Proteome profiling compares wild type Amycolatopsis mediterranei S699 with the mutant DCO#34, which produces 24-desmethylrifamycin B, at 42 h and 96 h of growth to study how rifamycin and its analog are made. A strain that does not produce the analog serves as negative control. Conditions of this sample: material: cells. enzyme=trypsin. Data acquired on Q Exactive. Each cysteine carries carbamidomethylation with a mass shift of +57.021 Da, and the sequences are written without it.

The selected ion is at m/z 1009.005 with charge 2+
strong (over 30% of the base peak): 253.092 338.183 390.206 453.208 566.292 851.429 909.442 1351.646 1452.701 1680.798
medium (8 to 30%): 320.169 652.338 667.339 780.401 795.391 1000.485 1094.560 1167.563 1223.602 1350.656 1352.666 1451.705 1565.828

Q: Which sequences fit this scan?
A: VTHDLTQEEIAQYVGASR (very strong)

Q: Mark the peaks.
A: 253.092 is HD internal, 320.169 is b3-H2O, 338.183 is b3, 390.206 is y4, 453.208 is b4, 566.292 is b5, 652.338 is y6, 667.339 is b6, 780.401 is y7, 795.391 is b7, 851.429 is y8, 1000.485 is p-NH3++, 1350.656 is y12, 1451.705 is y13